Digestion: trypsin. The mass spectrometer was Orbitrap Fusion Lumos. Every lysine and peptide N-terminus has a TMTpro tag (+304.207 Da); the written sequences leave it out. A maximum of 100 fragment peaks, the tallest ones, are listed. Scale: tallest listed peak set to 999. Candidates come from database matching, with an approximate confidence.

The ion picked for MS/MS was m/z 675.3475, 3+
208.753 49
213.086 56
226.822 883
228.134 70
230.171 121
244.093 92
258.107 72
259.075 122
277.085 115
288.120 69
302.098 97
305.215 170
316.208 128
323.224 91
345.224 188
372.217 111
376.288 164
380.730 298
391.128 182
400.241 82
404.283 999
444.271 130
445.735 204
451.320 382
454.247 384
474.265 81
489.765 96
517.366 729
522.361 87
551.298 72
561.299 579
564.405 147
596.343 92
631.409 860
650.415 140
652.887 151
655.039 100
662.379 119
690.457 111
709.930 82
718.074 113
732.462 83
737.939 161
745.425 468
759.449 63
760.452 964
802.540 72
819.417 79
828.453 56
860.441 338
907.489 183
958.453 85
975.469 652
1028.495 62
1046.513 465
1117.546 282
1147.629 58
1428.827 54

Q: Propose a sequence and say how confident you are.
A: VLNEM(ox)AADDALSEAVR (prob. 99%)

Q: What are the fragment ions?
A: y3 (345.22); y4 (474.27); y5 (561.30); y7 (745.43); y8 (860.44); y9 (975.47); y10 (1046.51); y11 (1117.55); b1 (404.28); b2 (517.37); b3 (631.41); b4 (760.45); b5 (907.49); y9-NH3 (958.45); y10-H2O (1028.50); a1 (376.29); a4 (732.46); internal-LN (228.13); internal-NE (244.09); internal-AAD (258.11); internal-EM(ox)-H2O (259.08); internal-EM(ox) (277.09); internal-SEA (288.12); internal-ADD (302.10); internal-NEM(ox) (391.13); whole tag (305.22)

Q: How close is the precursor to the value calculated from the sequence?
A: Using the theoretical m/z of 675.3478, one obtains an error of -0.5 ppm.

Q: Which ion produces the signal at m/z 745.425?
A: The m/z 745.425 peak is y7, meaning the last 7 residues (ALSEAVR), charge 1+.